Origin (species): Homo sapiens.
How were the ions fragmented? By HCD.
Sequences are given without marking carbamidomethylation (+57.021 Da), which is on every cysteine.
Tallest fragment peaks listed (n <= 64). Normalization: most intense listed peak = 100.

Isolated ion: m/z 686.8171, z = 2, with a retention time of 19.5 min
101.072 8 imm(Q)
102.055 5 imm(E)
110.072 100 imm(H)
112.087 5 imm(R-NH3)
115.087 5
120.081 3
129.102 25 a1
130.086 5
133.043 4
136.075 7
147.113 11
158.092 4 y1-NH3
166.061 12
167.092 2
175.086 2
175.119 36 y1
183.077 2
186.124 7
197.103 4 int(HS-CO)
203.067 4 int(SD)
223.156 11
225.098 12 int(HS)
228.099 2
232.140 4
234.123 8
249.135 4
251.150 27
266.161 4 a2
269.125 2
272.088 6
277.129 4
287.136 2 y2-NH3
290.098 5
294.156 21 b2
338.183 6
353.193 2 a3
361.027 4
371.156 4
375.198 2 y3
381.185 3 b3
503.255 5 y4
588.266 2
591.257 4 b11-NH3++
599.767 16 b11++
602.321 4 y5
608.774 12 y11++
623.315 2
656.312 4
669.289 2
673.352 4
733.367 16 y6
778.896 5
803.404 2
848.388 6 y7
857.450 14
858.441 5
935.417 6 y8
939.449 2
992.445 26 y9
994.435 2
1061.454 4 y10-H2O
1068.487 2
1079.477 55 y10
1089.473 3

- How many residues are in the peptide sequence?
  12 residues.

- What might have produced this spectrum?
  (carb)-LHSGSDMVQAER (0.99)

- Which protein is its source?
  Complement C3 (C3, P01024), residues 332 to 343.